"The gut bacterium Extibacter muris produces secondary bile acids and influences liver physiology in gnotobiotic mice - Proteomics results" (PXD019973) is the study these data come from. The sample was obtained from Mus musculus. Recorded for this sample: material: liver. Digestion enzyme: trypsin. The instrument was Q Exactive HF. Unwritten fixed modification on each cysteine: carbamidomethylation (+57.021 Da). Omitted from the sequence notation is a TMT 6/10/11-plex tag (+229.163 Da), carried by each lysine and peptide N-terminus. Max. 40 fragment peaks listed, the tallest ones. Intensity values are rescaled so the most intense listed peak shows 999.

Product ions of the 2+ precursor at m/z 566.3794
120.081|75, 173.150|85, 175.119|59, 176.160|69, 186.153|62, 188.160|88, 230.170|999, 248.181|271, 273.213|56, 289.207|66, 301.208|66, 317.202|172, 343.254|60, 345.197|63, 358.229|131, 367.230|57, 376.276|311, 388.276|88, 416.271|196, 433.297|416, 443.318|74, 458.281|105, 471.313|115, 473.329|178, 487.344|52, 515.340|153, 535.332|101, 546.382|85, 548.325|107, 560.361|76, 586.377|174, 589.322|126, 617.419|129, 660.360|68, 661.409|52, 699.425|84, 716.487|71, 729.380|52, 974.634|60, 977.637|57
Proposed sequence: SVVALGK
Est. probability: 99%
Lower-ranked matches: nothing close
Theoretical neutral mass: 1130.7429 Da | Share of listed intensity explained: 55% | Bond coverage: 6 of 6 | Source protein: Enoyl-CoA hydratase domain-containing protein 3, mitochondrial (Echdc3, Q9D7J9) | Stretches of unproven order: none
Peak annotations: 230.170 whole tag, 433.297 y(2)+, 376.276 y(1)+, 416.271 b(2)+, 586.377 b(4)+, 317.202 b(1)+, 515.340 b(3)+, 617.419 y(4)+, 388.276 a(2)+, 546.382 y(3)+, 716.487 y(5)+, 289.207 a(1)+, 487.344 a(3)+